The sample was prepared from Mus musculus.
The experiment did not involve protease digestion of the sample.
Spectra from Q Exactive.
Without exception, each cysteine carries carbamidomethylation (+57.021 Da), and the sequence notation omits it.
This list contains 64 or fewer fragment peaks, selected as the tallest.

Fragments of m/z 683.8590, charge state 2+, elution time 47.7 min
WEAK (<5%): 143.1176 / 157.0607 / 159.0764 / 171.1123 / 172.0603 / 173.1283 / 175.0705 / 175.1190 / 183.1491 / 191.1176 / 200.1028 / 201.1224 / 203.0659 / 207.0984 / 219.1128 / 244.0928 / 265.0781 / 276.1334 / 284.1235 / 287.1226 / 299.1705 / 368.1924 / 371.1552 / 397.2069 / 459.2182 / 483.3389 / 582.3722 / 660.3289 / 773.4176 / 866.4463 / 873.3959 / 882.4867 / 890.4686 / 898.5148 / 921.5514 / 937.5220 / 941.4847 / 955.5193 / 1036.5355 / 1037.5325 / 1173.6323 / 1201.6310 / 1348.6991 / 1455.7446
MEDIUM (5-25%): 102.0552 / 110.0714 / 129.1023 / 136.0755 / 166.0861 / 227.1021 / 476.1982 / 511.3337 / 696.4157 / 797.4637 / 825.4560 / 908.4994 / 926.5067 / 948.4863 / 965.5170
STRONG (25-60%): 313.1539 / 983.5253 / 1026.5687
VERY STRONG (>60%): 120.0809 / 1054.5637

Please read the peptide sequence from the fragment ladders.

The precursor, m/z 683.8590 with charge state 2+, has neutral mass 1365.703 Da.

b ladder, read from the N-terminal end, beginning with a proton (1.007):
b 511.3337: +510.3264 = a gap, not read here
b 582.3722: +71.0385 = A
b 696.4157: +114.0435 = N
b 825.4560: +129.0403 = E
b 926.5067: +101.0507 = T
b 983.5253: +57.0186 = G
b 1054.5637: +71.0384 = A
b 1201.6310: +147.0673 = F
From the last b ion to the whole peptide (MH+, less water): 147.07 = F

Combined: [gap 510.3264]ANETGAFF. These steps give only the mass of each gap.

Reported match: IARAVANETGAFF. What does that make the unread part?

Gap 510.3264 -> IARAV (510.328)
Calculated mass 1365.704 Da; observed 1365.703 Da.

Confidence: 99%
Fragment matches: y(1) +F at 166.0861 | y(2) +F at 313.1539 | b(5) at 511.3337 | b(6) +A at 582.3722 | b(7) +N at 696.4157 | b(8) +E at 825.4560 | b(9) +T at 926.5067 | b(10) +G at 983.5253 | b(11) +A at 1054.5637 | b(12) +F at 1201.6310 | b(9)-18 at 908.4994 | b(10)-18 at 965.5170 | b(11)-17 at 1037.5325 | a(5) at 483.3389 | a(8) at 797.4637 | a(9) at 898.5148 | a(11) at 1026.5687 | a(12) at 1173.6323 | internal AV-28 at 143.1176 | internal TG at 159.0764 | internal AV at 171.1123 | internal AF-28 at 191.1176 | internal AF at 219.1128 | internal NE at 244.0928 | internal GAF at 276.1334 | immonium E at 102.0552 | immonium F at 120.0809